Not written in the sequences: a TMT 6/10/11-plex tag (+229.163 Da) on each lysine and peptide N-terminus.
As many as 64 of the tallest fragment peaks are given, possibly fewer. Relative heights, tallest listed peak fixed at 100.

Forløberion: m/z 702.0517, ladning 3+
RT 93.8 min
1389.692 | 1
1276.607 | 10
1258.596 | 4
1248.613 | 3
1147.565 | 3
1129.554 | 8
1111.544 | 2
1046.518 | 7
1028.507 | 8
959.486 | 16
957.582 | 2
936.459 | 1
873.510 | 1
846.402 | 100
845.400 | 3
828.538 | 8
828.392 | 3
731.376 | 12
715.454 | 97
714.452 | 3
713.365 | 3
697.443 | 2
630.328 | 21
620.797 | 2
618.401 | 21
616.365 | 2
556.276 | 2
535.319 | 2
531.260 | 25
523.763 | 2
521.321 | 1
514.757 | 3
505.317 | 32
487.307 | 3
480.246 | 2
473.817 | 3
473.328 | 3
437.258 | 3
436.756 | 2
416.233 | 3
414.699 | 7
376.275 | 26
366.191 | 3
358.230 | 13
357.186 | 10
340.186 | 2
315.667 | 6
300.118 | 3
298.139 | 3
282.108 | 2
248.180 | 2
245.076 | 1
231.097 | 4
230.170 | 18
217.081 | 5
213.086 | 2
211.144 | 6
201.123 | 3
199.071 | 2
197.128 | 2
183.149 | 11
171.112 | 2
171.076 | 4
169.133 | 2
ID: GEDVTDLSTELPLEK
Confidence in the match: 0.99
Modifications: only the fixed ones
Theoretical neutral mass: 2103.1353 Da
Bonds covered: 13 of 14
Taxon: Drosophila melanogaster
Assigned peaks: 846.402 b6, 715.454 y4, 505.317 y2, 376.275 y1, 531.260 b3, 630.328 b4, 618.401 y3, 230.170 tag ion, 959.486 b7, 358.230 y4++, 731.376 b5, 183.149 internal LP-CO, 1276.607 b10, 1028.507 b8-H2O, 828.538 y5, 1129.554 b9-H2O, 1046.518 b8, 211.144 internal LP, 217.081 internal TD, 1258.596 b10-H2O, 231.097 internal TE, 487.307 y2-H2O, 713.365 b5-H2O, 1147.565 b9, 201.123 internal VT, 1248.613 a10, 828.392 b6-H2O, 416.233 b2, 213.086 internal TE-H2O, 957.582 y6, 697.443 y4-H2O, 199.071 internal TD-H2O, 340.186 internal ELP, 1389.692 b11, 245.076 internal ED

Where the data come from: The sample was obtained from Drosophila melanogaster. Proteolytic enzyme: trypsin. Fragment spectra were generated by HCD and measured on Orbitrap Fusion.